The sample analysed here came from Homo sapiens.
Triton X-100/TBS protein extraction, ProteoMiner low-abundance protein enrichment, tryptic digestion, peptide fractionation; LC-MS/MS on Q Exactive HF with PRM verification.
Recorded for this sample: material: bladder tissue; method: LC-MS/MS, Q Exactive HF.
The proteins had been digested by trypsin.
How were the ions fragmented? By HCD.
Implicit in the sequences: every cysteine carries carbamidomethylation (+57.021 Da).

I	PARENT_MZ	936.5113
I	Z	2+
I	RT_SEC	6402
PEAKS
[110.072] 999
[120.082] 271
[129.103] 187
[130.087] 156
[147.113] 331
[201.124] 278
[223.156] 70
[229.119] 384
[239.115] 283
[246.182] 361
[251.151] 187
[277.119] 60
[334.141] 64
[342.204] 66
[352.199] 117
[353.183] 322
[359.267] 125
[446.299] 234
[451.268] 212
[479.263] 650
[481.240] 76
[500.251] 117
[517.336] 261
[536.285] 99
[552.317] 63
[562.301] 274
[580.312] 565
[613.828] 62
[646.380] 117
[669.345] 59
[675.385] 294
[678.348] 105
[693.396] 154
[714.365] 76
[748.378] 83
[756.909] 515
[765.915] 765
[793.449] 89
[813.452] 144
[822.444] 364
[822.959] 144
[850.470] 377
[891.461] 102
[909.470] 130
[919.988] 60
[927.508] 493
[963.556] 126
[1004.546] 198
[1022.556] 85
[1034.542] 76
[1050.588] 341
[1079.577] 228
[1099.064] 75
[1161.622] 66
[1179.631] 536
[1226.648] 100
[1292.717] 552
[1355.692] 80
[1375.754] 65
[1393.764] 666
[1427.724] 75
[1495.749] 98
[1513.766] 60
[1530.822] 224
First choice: DIIHTIESLGFEASLVK - very strong
Mods: none
Chemical formula: C85H138N20O27
Precursor mass error: +2.1 ppm
Share of listed intensity explained: 93%
Bonds covered: 15 of 16
Source protein: Copper-transporting ATPase 1 (ATP7A, Q04656)
Residues: 617-633
Organism: Homo sapiens
Neutral mass: 1871.008 Da
Order taken from the database: D1-I2
Labelled peaks: Imm-H = 110.07, Imm-F = 120.08, y1-H2O = 129.10, y1-NH3 = 130.09, y1 = 147.11, a2 = 201.12, IH-CO internal = 223.16, b2 = 229.12, HT internal = 239.12, y2 = 246.18, IH internal = 251.15, FE internal = 277.12, GFE internal = 334.14, b3 = 342.20, IHT internal = 352.20, y3 = 359.27, y4 = 446.30, a4 = 451.27, b4 = 479.26, HTIE internal = 481.24, y5 = 517.34, a5 = 552.32, b5-H2O = 562.30, b5 = 580.31, b11 2+ = 613.83, y6 = 646.38, b12-H2O 2+ = 669.35, b6-H2O = 675.39, b12 2+ = 678.35, b6 = 693.40, b14-H2O 2+ = 748.38, y14-H2O 2+ = 756.91, y14 2+ = 765.92, y7 = 793.45, y15-H2O 2+ = 813.45, b7 = 822.44, y8 = 850.47, b8-H2O = 891.46, b8 = 909.47, precursor-H2O 2+ = 927.51, y9 = 963.56, b9-H2O = 1004.55, b9 = 1022.56, y10 = 1050.59, b10 = 1079.58, y11-H2O = 1161.62, y11 = 1179.63, b11 = 1226.65, y12 = 1292.72, b12 = 1355.69, y13-H2O = 1375.75, y13 = 1393.76, b14-H2O = 1495.75, b14 = 1513.77, y14 = 1530.82